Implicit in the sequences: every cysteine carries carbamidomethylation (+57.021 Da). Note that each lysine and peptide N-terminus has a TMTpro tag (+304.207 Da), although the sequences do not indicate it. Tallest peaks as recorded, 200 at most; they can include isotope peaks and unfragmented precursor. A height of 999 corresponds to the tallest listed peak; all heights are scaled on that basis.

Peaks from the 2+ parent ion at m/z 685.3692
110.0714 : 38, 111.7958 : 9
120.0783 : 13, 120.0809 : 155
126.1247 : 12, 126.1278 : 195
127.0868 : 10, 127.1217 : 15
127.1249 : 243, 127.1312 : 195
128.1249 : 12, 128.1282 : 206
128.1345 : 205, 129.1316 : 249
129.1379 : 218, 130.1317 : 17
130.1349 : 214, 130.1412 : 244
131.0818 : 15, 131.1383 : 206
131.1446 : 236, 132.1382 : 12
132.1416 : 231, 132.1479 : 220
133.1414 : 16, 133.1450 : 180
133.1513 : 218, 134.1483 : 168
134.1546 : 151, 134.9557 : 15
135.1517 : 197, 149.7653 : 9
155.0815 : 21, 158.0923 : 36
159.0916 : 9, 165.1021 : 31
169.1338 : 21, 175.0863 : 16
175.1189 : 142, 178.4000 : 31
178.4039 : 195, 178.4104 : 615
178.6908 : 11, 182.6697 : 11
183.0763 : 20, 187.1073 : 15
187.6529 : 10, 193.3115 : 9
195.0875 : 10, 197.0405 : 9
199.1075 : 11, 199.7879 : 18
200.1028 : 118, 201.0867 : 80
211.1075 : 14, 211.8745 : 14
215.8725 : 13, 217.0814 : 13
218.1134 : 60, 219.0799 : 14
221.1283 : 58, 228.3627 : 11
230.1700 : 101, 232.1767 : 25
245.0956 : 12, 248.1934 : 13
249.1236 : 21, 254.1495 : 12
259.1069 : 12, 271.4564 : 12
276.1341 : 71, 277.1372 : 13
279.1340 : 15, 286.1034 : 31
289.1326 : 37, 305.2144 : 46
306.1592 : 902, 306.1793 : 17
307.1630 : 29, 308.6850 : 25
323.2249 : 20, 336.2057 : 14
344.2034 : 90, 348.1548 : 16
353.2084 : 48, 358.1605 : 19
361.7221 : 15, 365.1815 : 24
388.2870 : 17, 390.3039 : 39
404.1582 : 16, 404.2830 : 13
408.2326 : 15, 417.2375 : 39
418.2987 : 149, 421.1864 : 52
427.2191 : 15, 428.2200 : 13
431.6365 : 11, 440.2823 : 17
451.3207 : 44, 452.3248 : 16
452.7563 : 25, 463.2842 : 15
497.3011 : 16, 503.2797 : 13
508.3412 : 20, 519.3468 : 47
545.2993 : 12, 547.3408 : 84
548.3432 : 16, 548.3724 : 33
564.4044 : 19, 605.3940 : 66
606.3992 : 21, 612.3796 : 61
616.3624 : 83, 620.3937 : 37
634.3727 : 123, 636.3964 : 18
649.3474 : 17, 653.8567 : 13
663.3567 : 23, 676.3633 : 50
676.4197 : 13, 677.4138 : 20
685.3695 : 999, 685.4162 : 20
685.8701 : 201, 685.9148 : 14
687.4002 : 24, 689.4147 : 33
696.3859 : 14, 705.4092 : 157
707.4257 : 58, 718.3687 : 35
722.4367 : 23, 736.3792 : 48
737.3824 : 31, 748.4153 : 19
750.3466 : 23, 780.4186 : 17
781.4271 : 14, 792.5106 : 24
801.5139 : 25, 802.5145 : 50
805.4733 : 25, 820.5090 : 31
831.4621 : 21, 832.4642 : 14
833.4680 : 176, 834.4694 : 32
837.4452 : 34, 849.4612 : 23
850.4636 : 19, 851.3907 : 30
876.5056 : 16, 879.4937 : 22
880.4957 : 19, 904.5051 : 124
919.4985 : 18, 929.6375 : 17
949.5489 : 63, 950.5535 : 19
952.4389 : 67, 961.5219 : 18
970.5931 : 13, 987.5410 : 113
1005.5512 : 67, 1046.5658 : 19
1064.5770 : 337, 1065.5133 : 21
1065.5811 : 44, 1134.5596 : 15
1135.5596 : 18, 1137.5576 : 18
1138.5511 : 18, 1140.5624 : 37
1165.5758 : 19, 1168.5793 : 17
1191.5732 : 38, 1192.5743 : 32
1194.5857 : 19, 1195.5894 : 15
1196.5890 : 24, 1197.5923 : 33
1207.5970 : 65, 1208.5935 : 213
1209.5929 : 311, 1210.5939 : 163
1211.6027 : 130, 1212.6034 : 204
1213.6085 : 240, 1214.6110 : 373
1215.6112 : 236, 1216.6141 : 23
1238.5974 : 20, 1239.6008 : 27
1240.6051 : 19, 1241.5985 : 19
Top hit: LTTSLEDMR
How sure: very strong
Competing matches: -
Modified residues: only the fixed ones
Molecular formula: C51[13C]7H101N13[15N]2O20S
Calculated monoisotopic mass: 1368.7244 Da
Intensity explained: 52%
Backbone bonds with an ion: 8 of 8
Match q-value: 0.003
From protein: C-1-tetrahydrofolate synthase, cytoplasmic (MTHFD1, P11586)
Residues: 575-583
Taxon: Homo sapiens
Observed mass: 1368.724 Da
Assigned peaks: 126.1247 [tag reporter] | 126.1278 [tag reporter] | 127.1217 [tag reporter] | 127.1249 [tag reporter] | 127.1312 [tag reporter] | 128.1249 [tag reporter] | 128.1282 [tag reporter] | 128.1345 [tag reporter] | 129.1316 [tag reporter] | 129.1379 [tag reporter] | 130.1317 [tag reporter] | 130.1349 [tag reporter] | 130.1412 [tag reporter] | 131.1383 [tag reporter] | 131.1446 [tag reporter] | 132.1382 [tag reporter] | 132.1416 [tag reporter] | 132.1479 [tag reporter] | 133.1414 [tag reporter] | 133.1450 [tag reporter] | 133.1513 [tag reporter] | 134.1483 [tag reporter] | 134.1546 [tag reporter] | 135.1517 [tag reporter] | 158.0923 [y(1)-NH3] | 175.1189 [y(1)] | 289.1326 [y(2)-NH3] | 305.2144 [whole tag] | 306.1592 [y(2)] | 307.1630 [y(2) M+1] | 358.1605 [LED internal] | 390.3039 [a(1)] | 404.1582 [y(3)-NH3] | 418.2987 [b(1)] | 421.1864 [y(3)] | 519.3468 [b(2)] | 620.3937 [b(3)] | 676.3633 [prec-H2O(2+)] | 685.3695 [prec(2+)] | 685.8701 [prec(2+) M+1] | 689.4147 [b(4)-H2O] | 707.4257 [b(4)] | 750.3466 [y(6)] | 792.5106 [a(5)] | 820.5090 [b(5)] | 851.3907 [y(7)] | 949.5489 [b(6)] | 950.5535 [b(6) M+1] | 952.4389 [y(8)] | 1046.5658 [b(7)-H2O] | 1064.5770 [b(7)] | 1065.5811 [b(7) M+1]

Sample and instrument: The material is from Homo sapiens. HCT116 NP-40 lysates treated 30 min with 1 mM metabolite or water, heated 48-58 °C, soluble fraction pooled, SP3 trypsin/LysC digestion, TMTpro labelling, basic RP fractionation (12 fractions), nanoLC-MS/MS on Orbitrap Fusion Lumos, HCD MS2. Conditions of this sample: strain: HCT116; material: cell lysate; extract: soluble fraction after 48-58 °C heat gradient; multiplexed treatments: water control, O-acetyl-ADP-ribose, ADP-ribose, nicotinamide, NAD, AMP (1 mM each). The proteins were cleaved with trypsin. How were the spectra acquired? On Orbitrap Fusion Lumos, using HCD.